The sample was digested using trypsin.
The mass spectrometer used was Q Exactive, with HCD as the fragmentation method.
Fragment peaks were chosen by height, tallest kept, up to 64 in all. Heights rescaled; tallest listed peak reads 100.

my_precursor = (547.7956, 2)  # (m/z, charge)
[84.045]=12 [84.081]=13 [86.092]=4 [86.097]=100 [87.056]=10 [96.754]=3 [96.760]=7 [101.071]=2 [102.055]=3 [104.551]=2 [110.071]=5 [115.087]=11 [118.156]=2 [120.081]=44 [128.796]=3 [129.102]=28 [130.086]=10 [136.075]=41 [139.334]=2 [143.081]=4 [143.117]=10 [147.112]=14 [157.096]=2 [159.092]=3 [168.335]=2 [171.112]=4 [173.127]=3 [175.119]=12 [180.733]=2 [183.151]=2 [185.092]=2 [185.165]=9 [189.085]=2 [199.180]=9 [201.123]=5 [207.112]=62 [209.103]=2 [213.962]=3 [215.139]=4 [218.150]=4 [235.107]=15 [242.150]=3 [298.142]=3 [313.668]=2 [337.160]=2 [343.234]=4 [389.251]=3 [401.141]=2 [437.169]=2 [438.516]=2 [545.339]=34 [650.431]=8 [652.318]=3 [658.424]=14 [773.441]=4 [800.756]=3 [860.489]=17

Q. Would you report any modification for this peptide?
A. No modifications to list.

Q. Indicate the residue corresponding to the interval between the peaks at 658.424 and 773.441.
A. With a residue mass of 115.027, aspartate (D) matches the gap of 115.017.

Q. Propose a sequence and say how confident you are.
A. SFSDIGVTLR [99%]

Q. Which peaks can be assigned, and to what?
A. 175.119 [y1], 389.251 [y3], 545.339 [y5], 658.424 [y6], 773.441 [y7], 860.489 [y8], 235.107 [b2], 437.169 [b4], 207.112 [a2], 129.102 [internal GV-28], 143.117 [internal IG-28], 157.096 [internal GV], 171.112 [internal IG], 173.127 [internal VT-28], 201.123 [internal VT], 215.139 [internal TL], 86.097 [imm. L/I], 120.081 [imm. F]

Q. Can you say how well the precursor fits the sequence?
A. That is an error of -0.1 ppm, since the calculated m/z is 547.7957.

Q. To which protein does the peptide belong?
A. HMG box domain-containing protein (TRIADDRAFT_58452, B3S2C1, Trichoplax adhaerens), residues 419 to 428.

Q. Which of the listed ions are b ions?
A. b2 and b4.